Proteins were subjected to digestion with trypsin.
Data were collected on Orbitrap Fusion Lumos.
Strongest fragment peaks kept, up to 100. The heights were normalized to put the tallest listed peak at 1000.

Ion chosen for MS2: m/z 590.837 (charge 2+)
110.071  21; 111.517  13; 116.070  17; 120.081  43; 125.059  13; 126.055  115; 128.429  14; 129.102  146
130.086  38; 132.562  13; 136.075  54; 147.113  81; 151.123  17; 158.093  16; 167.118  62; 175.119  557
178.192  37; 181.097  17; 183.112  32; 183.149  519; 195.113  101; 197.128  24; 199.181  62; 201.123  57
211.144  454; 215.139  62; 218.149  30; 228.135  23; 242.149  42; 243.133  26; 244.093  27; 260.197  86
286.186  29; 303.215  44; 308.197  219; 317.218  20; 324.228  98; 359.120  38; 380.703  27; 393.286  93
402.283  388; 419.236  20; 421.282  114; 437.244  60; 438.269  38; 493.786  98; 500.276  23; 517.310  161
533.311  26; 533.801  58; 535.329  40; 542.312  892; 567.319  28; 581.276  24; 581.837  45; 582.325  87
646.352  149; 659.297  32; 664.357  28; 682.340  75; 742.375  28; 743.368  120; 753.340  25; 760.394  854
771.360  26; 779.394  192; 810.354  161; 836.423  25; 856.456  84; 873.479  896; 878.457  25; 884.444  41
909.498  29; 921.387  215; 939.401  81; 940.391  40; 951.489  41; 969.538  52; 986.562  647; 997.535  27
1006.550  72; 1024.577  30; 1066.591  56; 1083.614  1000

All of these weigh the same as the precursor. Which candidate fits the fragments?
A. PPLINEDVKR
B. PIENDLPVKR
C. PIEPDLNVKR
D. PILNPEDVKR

PPLINEDVKR (A). b and y ions with a match: 20 for A, 10 for B, 10 for C and 15 for D.

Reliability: 99%
Marked peaks: 1083.614 -> y9 | 873.479 -> y7 | 542.312 -> y9^2 | 760.394 -> y6 | 986.562 -> y8 | 175.119 -> y1 | 183.149 -> internal-PL-28 | 211.144 -> internal-PL | 402.283 -> y3 | 308.197 -> b3 | 779.394 -> b7 | 517.310 -> y4 | 646.352 -> y5 | 743.368 -> y6-17 | 421.282 -> b4 | 195.113 -> b2 | 493.786 -> y8^2 | 324.228 -> internal-PLI | 393.286 -> a4 | 582.325 -> precursor-17^2 | 856.456 -> y7-17 | 682.340 -> internal-PLINED | 1006.550 -> b9 | 167.118 -> a2 | 437.244 -> y7^2 | 533.801 -> y9-17^2 | 1066.591 -> y9-17 | 969.538 -> y8-17 | 581.837 -> precursor-18^2 | 303.215 -> y2 | 535.329 -> b5 | 438.269 -> internal-PLIN | 359.120 -> internal-NED | 286.186 -> y2-17 | 244.093 -> internal-NE | 380.703 -> y6^2 | 533.311 -> y9-18^2 | 878.457 -> b8 | 228.135 -> internal-IN | 158.093 -> y1-17